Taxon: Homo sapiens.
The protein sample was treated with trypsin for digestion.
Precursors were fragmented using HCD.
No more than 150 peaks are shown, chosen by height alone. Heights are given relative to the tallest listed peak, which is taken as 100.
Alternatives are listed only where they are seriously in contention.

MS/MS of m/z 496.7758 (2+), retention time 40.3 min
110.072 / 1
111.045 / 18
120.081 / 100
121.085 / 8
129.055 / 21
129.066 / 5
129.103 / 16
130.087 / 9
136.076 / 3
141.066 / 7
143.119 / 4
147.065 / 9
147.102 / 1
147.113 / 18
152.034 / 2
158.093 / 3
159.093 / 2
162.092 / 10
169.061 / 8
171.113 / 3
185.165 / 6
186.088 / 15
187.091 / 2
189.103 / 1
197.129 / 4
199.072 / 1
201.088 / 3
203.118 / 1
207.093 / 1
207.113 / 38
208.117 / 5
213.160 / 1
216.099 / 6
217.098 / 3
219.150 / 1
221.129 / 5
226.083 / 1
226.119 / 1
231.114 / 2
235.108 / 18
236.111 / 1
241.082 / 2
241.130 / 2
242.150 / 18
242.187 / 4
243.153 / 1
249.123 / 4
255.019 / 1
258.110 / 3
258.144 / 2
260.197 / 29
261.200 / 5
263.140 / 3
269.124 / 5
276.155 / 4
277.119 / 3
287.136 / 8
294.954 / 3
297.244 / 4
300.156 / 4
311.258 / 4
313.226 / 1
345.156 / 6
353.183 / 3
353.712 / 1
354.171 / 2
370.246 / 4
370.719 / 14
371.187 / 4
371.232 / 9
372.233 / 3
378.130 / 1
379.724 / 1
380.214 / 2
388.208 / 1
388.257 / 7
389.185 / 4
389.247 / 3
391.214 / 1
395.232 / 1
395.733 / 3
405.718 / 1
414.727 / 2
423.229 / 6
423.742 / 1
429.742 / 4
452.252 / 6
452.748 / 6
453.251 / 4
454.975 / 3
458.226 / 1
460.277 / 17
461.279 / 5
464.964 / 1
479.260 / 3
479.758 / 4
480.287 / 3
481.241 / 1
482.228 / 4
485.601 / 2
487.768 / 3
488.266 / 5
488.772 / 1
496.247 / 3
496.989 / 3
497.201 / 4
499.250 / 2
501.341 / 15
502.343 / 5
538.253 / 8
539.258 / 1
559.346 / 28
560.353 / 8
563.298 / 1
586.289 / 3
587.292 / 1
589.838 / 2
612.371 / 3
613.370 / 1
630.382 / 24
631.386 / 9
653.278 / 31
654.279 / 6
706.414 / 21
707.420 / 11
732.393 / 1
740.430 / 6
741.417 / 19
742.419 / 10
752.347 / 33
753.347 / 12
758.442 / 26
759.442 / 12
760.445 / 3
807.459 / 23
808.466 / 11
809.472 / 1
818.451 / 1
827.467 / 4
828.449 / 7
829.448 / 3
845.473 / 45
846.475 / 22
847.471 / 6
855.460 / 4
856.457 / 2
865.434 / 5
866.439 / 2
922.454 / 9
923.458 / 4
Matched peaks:
  147.113 y1 +K
  260.197 y2 +L
  388.257 y3 +Q
  501.341 y4 +L
  630.382 y5 +E
  758.442 y6 +Q
  379.724 y6²⁺
  845.473 y7 +S
  235.108 b2 +FS
  129.103 y1-H2O
  130.087 y1-NH3
  242.187 y2-H2O
  370.246 y3-H2O
  371.232 y3-NH3
  612.371 y5-H2O
  740.430 y6-H2O
  741.417 y6-NH3
  370.719 y6-H2O²⁺
  827.467 y7-H2O
  828.449 y7-NH3
  414.727 y7-NH3²⁺
  217.098 b2-H2O
  345.156 b3-H2O
  207.113 a2
  487.768 parent-H2O²⁺
  488.266 parent-NH3²⁺
  216.099 int(SQ)
  242.150 int(LQ)
  258.110 int(QE)
  458.226 int(SQEL)
  499.250 int(QELQ)
  120.081 imm(F)
  121.085 imm(F) isotope
  208.117 a2 isotope
  236.111 b2 isotope
  243.153 int(LQ) isotope
  261.200 y2 isotope
  372.233 y3-NH3 isotope
  488.772 parent-NH3²⁺ isotope
  502.343 y4 isotope
  613.370 y5-H2O isotope
  631.386 y5 isotope
  742.419 y6-NH3 isotope
  759.442 y6 isotope
  760.445 y6 2nd isotope
  829.448 y7-NH3 isotope
  846.475 y7 isotope
  847.471 y7 2nd isotope
Best candidate: FSQELQLK (confidence 99%)
Calculated mass: 991.5338 Da; Error: +3.2 ppm; Cleavages seen: 7 of 7; From protein: Cyclin-dependent kinase-like 2 (CDKL2, Q92772); Protein positions: 296-303; Protein's organism: Homo sapiens; Observed mass: 991.537 Da; Order not shown by the fragments: none